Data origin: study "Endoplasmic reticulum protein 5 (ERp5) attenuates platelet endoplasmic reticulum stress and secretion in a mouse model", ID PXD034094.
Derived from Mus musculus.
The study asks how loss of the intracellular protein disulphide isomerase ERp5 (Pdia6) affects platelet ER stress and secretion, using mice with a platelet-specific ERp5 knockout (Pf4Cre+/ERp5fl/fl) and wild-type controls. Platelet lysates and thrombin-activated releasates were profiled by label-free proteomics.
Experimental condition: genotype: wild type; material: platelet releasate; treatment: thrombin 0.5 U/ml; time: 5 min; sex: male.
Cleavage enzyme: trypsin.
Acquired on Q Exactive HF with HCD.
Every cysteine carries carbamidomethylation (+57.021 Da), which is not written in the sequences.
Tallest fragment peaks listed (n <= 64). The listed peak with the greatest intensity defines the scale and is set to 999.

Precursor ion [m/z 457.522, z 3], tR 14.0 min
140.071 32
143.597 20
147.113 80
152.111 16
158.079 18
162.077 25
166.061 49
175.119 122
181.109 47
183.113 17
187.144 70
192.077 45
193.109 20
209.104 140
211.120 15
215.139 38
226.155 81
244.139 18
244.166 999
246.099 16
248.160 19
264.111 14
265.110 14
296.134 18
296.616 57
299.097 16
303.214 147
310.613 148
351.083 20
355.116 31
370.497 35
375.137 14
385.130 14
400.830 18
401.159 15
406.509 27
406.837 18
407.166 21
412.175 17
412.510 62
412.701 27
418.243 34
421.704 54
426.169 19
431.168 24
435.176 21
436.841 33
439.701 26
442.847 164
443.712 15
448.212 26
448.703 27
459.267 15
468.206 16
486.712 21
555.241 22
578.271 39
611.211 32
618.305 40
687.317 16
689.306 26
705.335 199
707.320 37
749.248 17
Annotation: 303.214 y2 | 175.119 y1 | 578.271 y4 | 370.497 y8+++ | 418.243 y3 | 555.241 y8++ | 486.712 y7++ | 143.597 y2-NH3++ | 152.111 y2++
Leading candidate: TCHIQECDKR and an aluminium ion in place of three protons (+23.958 Da), position not fixed by the fragments 0.40
Neutral mass: 1369.544 Da